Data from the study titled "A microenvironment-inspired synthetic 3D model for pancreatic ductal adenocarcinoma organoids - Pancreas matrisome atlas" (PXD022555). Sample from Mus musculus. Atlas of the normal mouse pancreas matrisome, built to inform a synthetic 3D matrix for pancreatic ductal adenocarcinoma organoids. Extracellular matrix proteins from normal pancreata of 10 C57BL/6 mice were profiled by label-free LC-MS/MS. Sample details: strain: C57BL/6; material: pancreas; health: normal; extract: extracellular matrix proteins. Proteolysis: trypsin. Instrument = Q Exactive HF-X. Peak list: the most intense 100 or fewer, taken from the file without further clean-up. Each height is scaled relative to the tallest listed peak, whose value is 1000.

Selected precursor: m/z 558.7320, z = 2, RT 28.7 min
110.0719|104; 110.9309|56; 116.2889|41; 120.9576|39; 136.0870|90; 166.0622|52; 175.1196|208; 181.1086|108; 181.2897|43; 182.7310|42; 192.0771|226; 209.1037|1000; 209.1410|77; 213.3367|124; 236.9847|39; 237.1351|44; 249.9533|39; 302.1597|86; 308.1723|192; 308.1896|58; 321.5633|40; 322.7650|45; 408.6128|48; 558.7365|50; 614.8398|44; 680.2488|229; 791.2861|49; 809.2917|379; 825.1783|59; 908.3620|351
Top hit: AHVEGPSC(mmts)DR (probable)
Modified residues: methylthio (MMTS) blocking on C8
Formula: C43H69N15O16S2
Calculated mass: 1115.4488 Da
Mass error: +0.6 ppm
Backbone bonds with an ion: 4 of 9
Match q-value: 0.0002
Protein match: Laminin subunit alpha-5 (Lama5, Q61001)
Position in protein: 754-763
Observed mass: 1115.449 Da
Stretches of unproven order: A1-H2, G5-D9
Ion assignments:
mz,ion
175.1196,y1
680.2488,y6
809.2917,y7
908.3620,y8
209.1037,b2
308.1723,b3
791.2861,y7-H2O
181.1086,a2
558.7365,parent^2
209.1410,int. HV-CO
237.1351,int. HV
110.0719,H immonium